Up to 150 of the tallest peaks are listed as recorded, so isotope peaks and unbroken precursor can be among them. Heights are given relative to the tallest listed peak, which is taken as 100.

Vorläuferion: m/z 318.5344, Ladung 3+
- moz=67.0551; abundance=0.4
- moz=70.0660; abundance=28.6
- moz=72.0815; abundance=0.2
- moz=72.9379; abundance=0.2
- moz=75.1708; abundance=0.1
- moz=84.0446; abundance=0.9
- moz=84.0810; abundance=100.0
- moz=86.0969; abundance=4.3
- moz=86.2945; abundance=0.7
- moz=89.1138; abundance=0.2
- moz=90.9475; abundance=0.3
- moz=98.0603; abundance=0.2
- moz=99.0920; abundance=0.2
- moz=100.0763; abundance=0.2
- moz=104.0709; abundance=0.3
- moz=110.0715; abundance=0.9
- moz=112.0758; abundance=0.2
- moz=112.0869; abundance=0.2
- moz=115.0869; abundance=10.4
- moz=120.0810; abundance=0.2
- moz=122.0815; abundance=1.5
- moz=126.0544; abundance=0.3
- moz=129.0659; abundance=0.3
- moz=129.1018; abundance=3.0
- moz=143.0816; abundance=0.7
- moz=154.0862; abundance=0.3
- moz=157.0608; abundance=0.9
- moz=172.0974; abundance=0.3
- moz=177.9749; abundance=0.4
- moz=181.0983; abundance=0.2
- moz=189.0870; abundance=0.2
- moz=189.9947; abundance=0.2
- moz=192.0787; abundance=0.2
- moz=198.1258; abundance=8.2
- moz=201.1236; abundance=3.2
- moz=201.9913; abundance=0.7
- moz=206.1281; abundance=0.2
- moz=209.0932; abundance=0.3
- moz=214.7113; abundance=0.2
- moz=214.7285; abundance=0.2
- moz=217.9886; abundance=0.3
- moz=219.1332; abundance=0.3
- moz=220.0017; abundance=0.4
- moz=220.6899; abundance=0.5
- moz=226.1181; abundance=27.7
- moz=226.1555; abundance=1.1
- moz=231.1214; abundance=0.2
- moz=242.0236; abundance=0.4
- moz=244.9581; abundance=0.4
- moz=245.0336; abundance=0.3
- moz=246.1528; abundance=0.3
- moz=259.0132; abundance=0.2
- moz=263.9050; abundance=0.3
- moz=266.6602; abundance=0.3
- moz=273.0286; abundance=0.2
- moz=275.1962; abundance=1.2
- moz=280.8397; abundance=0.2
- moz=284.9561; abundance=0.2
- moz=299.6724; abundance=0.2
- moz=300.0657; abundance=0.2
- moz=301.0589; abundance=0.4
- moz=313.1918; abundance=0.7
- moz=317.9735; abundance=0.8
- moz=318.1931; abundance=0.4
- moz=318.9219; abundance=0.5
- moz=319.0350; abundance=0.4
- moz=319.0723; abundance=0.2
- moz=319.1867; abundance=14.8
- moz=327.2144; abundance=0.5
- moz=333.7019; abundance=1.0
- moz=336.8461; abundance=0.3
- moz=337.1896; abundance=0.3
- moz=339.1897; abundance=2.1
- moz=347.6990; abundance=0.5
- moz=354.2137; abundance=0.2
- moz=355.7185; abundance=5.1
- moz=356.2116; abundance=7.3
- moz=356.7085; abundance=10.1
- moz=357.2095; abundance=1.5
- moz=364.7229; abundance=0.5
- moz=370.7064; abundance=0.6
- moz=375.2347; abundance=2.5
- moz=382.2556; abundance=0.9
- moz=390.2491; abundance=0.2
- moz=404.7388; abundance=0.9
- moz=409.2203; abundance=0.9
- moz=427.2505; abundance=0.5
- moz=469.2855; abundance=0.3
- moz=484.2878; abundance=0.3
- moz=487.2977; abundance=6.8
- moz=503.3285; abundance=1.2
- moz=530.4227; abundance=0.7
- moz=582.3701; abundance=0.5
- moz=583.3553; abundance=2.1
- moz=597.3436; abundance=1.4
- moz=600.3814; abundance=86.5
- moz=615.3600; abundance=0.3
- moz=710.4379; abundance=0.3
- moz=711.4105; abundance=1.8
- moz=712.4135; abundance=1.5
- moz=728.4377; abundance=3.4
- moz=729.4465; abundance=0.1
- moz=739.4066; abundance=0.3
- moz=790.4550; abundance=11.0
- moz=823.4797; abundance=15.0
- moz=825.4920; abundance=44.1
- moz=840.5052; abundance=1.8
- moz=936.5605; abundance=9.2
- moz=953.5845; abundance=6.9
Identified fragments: 219.1332: y2, 375.2347: y3, 503.3285: y4, 600.3814: y5, 728.4377: y6, 364.7229: y6 2+, 825.4920: y7, 226.1555: b2, 354.2137: b3, 201.1236: y2-H2O, 582.3701: y5-H2O, 583.3553: y5-NH3, 711.4105: y6-NH3, 355.7185: y6-H2O 2+, 356.2116: y6-NH3 2+, 404.7388: y7-NH3 2+, 337.1896: b3-NH3, 953.5845: parent, 226.1181: int. PQ, 382.2556: int. PKR, 469.2855: int. PKRS, 70.0660: immonium P, 84.0446: immonium Q-NH3, 84.0810: immonium K-NH3, 86.0969: immonium L/I, 112.0869: immonium R-NH3, 712.4135: y6-NH3 M+1, 729.4465: y6 M+1
Hits:
#1 KPQPKRSL	0.99
Modified residues: none
Monoisotopic mass: 952.5818 Da
Share of listed intensity explained: 73%
Bonds covered: 6 of 7
Protein: Proliferation marker protein Ki-67 (MKI67, P46013)
Taxon: Homo sapiens

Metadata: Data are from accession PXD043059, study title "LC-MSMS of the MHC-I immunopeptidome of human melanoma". The sample derives from Homo sapiens. Sample conditions: extract: MHC class I immunoprecipitated peptides. No enzymatic digestion preceded the measurement of these peptides. The mass spectrometer used for acquisition was orbitrap.